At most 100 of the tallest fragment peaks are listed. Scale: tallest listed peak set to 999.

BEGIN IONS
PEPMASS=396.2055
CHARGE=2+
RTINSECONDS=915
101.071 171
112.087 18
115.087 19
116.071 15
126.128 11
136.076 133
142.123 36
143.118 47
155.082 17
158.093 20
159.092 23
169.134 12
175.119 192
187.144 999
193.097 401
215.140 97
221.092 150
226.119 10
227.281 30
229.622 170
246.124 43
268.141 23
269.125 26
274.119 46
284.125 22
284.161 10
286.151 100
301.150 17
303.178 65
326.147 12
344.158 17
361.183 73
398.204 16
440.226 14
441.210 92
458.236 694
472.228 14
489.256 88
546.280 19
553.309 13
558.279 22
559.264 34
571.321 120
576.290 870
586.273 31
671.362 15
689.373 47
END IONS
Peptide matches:
1) GYLPGER | confident
Mods: none
Monoisotopic mass: 790.3974 Da
Precursor mass error: -1.1 ppm
Share of listed intensity explained: 44%
Bond coverage: 4 of 6
Measured neutral mass: 790.396 Da
Peptide ends: one end was not made by the enzyme
Annotated peaks: 458.24 is y4 | 193.10 is a2 | 175.12 is y1 | 229.62 is y4^2+ | 221.09 is b2 | 136.08 is imm. Y | 571.32 is y5 | 286.15 is y2-18 | 441.21 is y4-17 | 361.18 is y3 | 284.13 is int PGE | 158.09 is y1-17 | 112.09 is imm. R-17 | 344.16 is y3-17 | 155.08 is int PG | 440.23 is y4-18 | 553.31 is y5-18

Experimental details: For digestion, trypsin was used. Fragmentation mode: HCD.